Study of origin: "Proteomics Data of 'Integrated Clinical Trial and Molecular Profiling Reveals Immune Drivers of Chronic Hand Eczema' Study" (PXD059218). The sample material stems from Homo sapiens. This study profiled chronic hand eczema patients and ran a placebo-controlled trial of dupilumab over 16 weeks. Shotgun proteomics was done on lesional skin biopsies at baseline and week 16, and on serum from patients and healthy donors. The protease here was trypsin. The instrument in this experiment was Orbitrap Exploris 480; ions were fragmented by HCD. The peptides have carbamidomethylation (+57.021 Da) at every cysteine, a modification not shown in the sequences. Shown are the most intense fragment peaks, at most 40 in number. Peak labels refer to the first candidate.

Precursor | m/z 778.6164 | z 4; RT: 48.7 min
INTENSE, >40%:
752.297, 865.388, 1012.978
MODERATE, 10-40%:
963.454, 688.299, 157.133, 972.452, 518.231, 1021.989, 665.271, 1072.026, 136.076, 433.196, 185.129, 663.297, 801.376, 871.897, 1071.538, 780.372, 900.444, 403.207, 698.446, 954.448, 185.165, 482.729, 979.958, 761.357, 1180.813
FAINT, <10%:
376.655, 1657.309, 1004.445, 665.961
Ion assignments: 403.207 is y3 +NNR; 518.231 is y4 +D; 665.271 is y5 +M[Oxidation]; 376.655 is y6 2+ +S; 865.388 is y7 +L; 433.196 is y7 2+; 752.297 is b6; 136.076 is imm. Y
Assignment: CLYEGETAQIQSHISDTSIILSM[Oxidation]DNNR
Estimated confidence: tentative, 60%
Not ruled out: none
Observed mass: 3110.436 Da